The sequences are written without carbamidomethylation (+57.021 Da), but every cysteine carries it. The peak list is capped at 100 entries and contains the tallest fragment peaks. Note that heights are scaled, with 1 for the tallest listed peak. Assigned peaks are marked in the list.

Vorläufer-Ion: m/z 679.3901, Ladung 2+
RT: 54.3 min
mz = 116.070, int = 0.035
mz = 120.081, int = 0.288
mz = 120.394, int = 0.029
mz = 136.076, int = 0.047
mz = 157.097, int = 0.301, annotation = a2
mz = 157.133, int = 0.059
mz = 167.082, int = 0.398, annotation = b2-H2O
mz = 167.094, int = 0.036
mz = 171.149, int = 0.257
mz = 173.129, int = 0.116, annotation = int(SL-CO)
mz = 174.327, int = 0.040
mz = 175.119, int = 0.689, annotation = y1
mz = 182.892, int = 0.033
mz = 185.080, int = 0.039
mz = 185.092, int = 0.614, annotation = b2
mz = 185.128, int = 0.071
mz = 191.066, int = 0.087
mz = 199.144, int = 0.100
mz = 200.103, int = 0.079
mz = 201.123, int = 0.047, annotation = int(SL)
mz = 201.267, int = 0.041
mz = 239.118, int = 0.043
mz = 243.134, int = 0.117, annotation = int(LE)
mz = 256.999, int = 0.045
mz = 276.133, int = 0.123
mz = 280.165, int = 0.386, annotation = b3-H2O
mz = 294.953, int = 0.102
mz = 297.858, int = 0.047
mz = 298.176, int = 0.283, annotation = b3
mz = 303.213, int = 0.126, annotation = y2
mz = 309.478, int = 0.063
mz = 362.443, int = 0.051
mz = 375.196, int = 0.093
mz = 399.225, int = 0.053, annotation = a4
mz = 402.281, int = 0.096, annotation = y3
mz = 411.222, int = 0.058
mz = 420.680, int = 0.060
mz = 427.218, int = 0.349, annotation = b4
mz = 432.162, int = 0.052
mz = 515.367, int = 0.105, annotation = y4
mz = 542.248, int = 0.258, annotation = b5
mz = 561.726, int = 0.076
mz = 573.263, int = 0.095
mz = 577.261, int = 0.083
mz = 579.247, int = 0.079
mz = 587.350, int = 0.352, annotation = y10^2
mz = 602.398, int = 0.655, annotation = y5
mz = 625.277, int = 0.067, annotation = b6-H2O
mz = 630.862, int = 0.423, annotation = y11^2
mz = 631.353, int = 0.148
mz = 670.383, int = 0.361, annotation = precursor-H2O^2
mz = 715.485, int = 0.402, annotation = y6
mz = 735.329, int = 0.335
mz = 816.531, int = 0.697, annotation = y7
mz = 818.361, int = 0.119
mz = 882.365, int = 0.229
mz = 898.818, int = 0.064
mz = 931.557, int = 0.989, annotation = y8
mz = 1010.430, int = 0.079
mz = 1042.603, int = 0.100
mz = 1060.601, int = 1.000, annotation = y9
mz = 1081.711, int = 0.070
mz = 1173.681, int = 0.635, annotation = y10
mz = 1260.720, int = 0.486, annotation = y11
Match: PSLEDTLSLVKR
Assignment confidence: 0.99
Could also be: -
Calculated monoisotopic mass: 1356.7613 Da
From protein: tRNA-dihydrouridine(20) synthase [NAD(P)+]-like (DUS2, Q9NX74)
Observed mass: 1356.766 Da

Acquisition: The sample was sourced from Homo sapiens. Fragmented using HCD.